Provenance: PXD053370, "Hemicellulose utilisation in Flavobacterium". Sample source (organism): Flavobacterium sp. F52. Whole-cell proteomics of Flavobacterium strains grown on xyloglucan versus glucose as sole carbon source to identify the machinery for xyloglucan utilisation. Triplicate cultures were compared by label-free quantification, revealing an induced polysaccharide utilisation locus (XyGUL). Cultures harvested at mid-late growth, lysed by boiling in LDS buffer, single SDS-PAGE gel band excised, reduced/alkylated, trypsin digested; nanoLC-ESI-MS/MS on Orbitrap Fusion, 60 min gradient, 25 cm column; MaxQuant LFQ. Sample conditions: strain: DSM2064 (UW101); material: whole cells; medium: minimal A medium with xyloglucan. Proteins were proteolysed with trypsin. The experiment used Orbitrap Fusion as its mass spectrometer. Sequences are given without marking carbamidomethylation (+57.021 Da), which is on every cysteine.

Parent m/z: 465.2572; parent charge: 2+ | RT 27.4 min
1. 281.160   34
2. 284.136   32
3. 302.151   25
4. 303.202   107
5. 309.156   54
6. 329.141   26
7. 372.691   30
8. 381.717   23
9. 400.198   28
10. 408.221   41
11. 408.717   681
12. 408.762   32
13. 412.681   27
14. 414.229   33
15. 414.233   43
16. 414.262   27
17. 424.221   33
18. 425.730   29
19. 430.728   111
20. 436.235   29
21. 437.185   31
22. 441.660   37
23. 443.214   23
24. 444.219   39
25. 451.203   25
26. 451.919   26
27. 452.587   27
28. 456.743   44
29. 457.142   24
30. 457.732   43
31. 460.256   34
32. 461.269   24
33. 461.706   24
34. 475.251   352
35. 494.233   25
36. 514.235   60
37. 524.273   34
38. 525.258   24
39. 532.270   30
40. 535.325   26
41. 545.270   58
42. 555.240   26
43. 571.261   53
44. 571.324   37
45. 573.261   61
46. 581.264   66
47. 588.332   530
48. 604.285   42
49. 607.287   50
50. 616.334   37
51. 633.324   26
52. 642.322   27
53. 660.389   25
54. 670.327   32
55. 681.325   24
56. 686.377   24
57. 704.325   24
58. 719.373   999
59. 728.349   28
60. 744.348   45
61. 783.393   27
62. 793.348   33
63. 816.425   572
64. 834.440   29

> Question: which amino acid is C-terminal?
K, that is, lysine.

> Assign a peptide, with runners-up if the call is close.
1. LPMIGDGVK 99%

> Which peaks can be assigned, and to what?
y7 719.373; y8²⁺ 408.717; y8 816.425; y6 588.332; y5 475.251; y3 303.202; int(PMIGD) 514.235; precursor-NH3²⁺ 456.743; y8-NH3²⁺ 400.198; b8 783.393; int(MIG) 302.151

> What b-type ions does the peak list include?
b8.